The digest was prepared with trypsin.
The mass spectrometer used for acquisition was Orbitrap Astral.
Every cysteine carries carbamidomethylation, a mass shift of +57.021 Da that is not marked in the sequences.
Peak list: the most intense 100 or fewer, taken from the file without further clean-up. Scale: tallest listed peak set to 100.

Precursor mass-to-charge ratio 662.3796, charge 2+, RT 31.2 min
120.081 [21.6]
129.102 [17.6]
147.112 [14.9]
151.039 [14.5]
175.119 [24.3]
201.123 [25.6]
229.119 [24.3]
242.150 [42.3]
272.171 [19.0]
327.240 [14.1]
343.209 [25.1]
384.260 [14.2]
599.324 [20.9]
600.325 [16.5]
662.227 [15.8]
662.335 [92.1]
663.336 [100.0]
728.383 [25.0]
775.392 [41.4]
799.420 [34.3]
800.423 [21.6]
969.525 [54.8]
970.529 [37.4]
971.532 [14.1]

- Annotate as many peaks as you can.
  175.119 [y1], 242.150 [b3], 272.171 [y2], 343.209 [y3], 728.383 [y6], 799.420 [y7], 800.423 [y7 isotope], 969.525 [y9], 970.529 [y9 isotope], 971.532 [y9 2nd isotope]

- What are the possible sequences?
  AGLIGLAQAWAPR [99%]

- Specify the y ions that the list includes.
  y1, y2, y3, y6, y7 and y9.

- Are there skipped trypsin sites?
  No missed cleavages.

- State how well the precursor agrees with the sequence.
  The m/z should be 662.3802 in theory, so the error is -0.9 ppm.